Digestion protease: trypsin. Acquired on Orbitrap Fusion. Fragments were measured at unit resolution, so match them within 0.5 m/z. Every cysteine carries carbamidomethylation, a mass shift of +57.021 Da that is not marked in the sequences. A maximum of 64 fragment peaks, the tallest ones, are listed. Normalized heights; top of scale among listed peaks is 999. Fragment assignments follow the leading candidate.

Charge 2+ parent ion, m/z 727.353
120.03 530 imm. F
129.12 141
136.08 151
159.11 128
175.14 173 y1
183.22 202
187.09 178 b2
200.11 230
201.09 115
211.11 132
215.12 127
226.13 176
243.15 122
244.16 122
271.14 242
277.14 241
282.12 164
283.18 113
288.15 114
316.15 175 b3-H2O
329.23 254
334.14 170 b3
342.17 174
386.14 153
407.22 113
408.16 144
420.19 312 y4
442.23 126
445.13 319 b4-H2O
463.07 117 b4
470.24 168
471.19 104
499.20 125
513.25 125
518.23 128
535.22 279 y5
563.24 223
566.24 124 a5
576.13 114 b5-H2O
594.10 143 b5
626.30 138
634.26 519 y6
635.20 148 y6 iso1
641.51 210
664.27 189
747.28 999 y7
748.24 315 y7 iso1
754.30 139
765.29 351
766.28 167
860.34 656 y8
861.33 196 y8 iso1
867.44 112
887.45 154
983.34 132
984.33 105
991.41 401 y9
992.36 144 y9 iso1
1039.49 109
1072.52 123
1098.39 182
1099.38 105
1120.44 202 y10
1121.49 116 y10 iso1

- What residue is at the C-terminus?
  It is arginine (R).

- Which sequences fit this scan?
  EGFEMIIVDTSGR
Probability correct: 99%

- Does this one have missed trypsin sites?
  No site was missed.

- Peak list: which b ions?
  b2, b3, b4 and b5.